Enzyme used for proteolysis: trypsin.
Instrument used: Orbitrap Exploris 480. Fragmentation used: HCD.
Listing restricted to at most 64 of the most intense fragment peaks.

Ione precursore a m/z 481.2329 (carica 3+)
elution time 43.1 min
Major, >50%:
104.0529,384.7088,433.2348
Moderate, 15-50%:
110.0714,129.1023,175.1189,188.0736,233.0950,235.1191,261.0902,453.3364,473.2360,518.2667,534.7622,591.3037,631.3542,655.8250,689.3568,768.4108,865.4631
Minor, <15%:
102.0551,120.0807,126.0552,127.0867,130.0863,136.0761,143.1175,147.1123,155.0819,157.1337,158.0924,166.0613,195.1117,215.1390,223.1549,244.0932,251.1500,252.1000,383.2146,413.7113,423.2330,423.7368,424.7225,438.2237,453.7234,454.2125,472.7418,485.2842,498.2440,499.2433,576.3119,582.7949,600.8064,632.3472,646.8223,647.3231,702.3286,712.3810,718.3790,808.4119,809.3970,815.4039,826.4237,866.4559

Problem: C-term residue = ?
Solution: R (arginine).

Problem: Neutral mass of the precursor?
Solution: That works out to 1440.677 Da: (m/z − 1.00728) × 3.

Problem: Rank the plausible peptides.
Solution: MELAGNHGSAEVAR
How sure: 0.99

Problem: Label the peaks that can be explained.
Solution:
- 102.0551: imm(E)
- 104.0529: imm(M)
- 110.0714: imm(H)
- 158.0924: y1-NH3
- 175.1189: y1
- 233.0950: a2
- 261.0902: b2
- 413.7113: y8^2
- 499.2433: y10^2
- 534.7622: y11^2
- 582.7949: y12-NH3^2
- 591.3037: y12^2
- 646.8223: y13-H2O^2
- 647.3231: y13-H2O^2 M+1
- 655.8250: y13^2
- 689.3568: y7
- 808.4119: y8-H2O
- 809.3970: y8-NH3
- 826.4237: y8

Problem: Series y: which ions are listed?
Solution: y1, y7, y8, y10, y11, y12 and y13.

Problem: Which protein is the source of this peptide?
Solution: Uncharacterized protein (RL4662, Q1MA94, Rhizobium johnstonii), residues 40 to 53; it is shared, with other genes numbering 9.